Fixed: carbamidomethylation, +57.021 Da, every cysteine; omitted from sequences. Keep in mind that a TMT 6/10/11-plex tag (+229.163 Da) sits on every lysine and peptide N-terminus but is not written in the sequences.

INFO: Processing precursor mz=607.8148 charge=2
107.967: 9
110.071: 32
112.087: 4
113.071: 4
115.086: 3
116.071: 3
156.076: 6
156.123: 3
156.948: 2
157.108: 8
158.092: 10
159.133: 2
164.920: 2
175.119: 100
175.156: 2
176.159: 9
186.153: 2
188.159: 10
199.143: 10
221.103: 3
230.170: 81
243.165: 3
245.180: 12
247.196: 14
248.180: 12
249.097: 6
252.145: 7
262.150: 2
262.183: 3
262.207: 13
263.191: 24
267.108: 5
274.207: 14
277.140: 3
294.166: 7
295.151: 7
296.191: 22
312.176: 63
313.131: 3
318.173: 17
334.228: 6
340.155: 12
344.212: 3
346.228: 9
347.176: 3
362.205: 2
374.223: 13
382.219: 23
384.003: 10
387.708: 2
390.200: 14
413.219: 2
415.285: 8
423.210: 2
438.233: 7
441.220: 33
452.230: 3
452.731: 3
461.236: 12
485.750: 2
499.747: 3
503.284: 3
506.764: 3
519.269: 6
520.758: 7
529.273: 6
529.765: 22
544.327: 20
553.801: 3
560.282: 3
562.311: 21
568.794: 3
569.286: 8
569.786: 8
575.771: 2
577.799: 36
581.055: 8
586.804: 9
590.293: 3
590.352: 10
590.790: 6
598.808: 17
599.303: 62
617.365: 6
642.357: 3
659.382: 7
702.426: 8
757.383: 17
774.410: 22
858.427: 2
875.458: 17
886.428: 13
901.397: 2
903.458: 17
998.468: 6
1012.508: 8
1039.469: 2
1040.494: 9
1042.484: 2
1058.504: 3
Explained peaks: 175.12 is y1, 312.18 is y2, 441.22 is y3, 413.22 is y6^2, 390.20 is b1, 503.28 is b2, 659.38 is b3, 774.41 is b4, 387.71 is b4^2, 903.46 is b5, 452.23 is b5^2, 520.76 is b6^2, 157.11 is y1-H2O, 158.09 is y1-NH3, 294.17 is y2-H2O, 295.15 is y2-NH3, 423.21 is y3-H2O, 642.36 is b3-NH3, 757.38 is b4-NH3, 886.43 is b5-NH3, 362.21 is a1, 875.46 is a5, 598.81 is precursor-H2O^2, 599.30 is precursor-NH3^2, 110.07 is Imm-H, 112.09 is Imm-R-NH3, 230.17 is whole tag
Leading candidate: CLRDEHR, secure
Mods: only the fixed ones
Elemental formula: C46[13C]4H84N17[15N]O15S
Calculated monoisotopic mass: 1213.6189 Da
Precursor mass error: -3.2 ppm
Intensity explained: 49%
Bond coverage: 6 of 6
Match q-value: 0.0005
From protein: 7-dehydrocholesterol reductase (Dhcr7, O88455)
Organism: Mus musculus
Precursor neutral mass: 1213.615 Da

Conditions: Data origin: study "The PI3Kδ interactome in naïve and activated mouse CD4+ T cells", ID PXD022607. The sample originates from Mus musculus. Conditions of this sample: material: CD4+ T cell blasts; extract: streptavidin affinity purification; mixed: p110δ-AviTag vs control pull-down, unstimulated vs TCR-stimulated. Proteins were cut into peptides with trypsin. Mass spectrometer: Q Exactive Plus. Fragmentation method: HCD.